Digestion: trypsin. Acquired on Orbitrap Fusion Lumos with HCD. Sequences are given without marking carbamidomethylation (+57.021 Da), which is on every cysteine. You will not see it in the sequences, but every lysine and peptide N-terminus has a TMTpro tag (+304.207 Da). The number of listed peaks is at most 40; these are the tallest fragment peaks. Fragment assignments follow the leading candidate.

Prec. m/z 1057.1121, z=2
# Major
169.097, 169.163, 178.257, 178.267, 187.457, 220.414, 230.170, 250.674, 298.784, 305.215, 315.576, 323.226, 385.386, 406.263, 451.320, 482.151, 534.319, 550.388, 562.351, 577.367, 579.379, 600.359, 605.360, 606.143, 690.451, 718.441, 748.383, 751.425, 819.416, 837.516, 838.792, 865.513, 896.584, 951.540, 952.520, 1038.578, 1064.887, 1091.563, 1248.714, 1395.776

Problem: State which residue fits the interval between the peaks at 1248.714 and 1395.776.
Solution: The observed gap, 147.062, agrees with the residue mass of phenylalanine (F), 147.068.

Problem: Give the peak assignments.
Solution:
y1 +K 451.320
y2 +Q 579.379
y4 +GD 751.425
y6 +SL 951.540
y7 +S 1038.578
y9 +PI 1248.714
y10 +F 1395.776
b1 +T 406.263
b2 +Q 534.319
b3 +A 605.360
b4 +I 718.441
b5 +F 865.513
y2-NH3 562.351
a3 577.367
a4 690.451
a5 837.516
intact tag 305.215

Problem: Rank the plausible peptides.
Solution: {"TQAIFPISSLGDQK": "secure"}

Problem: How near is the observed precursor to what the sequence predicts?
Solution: By calculation the m/z is 1057.1111, which means an error of +1.0 ppm.

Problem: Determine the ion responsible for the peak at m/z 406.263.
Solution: The peak at m/z 406.263 comes from b1, that is, the first residue (T), charge 1+.